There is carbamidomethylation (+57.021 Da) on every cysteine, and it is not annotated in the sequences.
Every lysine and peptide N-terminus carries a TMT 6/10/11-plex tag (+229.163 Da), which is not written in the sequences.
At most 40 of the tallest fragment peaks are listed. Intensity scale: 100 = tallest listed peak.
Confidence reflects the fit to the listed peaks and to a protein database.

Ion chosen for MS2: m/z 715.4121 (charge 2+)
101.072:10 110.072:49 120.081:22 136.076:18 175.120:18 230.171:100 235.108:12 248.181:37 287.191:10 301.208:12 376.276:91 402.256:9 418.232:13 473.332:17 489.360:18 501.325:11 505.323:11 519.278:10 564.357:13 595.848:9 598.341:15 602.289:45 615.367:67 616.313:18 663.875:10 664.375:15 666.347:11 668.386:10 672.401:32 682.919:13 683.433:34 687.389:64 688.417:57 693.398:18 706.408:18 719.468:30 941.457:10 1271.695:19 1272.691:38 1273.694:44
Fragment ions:
* 376.276 = y1 +K
* 489.360 = y2 +I
* 287.191 = b1 +G
* 418.232 = b2 +M
* 519.278 = b3 +T
* 666.347 = b4 +F
* 941.457 = b7 +TSS
* 706.408 = precursor-H2O^2+
* 120.081 = Imm-F
* 230.171 = tag ion
Possible sequences:
#1 GMTFTSSIK	high, 99%
Mods: only the fixed ones | Share of listed intensity explained: 29% | Backbone bonds with an ion: 6 of 8 | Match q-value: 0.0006 | Protein: Inter-alpha-trypsin inhibitor heavy chain 2 (Itih2, A0A8I5ZVC4) | Location: 129-137 | Species: Rattus norvegicus | Cleavage: one end was not made by the enzyme

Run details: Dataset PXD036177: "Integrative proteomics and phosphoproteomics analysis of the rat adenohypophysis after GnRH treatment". The sample derives from Rattus norvegicus. Proteolysis: trypsin. The fragmentation method was HCD, and the measurements were made on Q Exactive HF.